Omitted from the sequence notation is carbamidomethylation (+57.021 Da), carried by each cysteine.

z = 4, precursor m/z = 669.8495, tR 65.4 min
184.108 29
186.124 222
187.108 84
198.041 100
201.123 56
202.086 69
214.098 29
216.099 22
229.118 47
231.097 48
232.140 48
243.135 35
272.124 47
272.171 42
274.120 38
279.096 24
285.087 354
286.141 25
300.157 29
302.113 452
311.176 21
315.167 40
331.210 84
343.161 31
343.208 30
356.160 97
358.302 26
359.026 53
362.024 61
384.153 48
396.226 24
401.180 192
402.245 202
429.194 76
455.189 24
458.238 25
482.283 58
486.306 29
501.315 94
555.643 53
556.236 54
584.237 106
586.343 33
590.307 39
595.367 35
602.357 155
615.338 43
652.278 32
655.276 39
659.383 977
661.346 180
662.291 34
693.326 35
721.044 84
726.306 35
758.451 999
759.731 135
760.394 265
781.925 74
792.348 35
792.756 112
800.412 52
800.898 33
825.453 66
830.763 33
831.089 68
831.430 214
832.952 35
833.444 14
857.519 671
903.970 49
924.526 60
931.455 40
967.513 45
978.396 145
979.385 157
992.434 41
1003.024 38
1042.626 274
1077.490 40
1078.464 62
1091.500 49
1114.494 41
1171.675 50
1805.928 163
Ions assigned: GK internal at 186.124; TV internal at 201.123; DL internal at 229.118; y2 at 232.140; LE internal at 243.135; AEA internal at 272.124; a2 at 274.120; YD internal at 279.096; DVA internal at 286.141; VAE internal at 300.157; b2 at 302.113; EGK internal at 315.167; y3 at 331.210; AEAA internal at 343.161; b3 at 401.180; y4 at 402.245; y5 at 501.315; y12 2+ at 586.343; y6 at 602.357; y7 at 659.383; y8 at 758.451; y15 2+ at 781.925; y24 3+ at 830.763; y9 at 857.519; y18 2+ at 967.513; y19 2+ at 1003.024; y11 at 1042.626; y12 at 1171.675; y17 at 1805.928
Plausible peptides:
- WDVAEAAKNEYDLEGKVVGTVAVGR | 0.99
PTMs: none
Chemical formula: C118H186N32O39
Mass error: +5.0 ppm
Cleavages seen: 17 of 24
Protein: Formate dehydrogenase (SMACR_02657, A0A8S9A2M9)
Residues: 224-248
Observed mass: 2675.369 Da

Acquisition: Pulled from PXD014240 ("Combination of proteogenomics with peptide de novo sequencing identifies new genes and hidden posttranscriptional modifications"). This one is from Sordaria macrospora. The sample: strain: R19027 (wild type); genotype: wild type; genome: PRJNA391581; material: mycelium; time: 7 days; medium: BMM liquid medium; method: trypsin digestion, pH 8. Proteolytic enzyme: trypsin.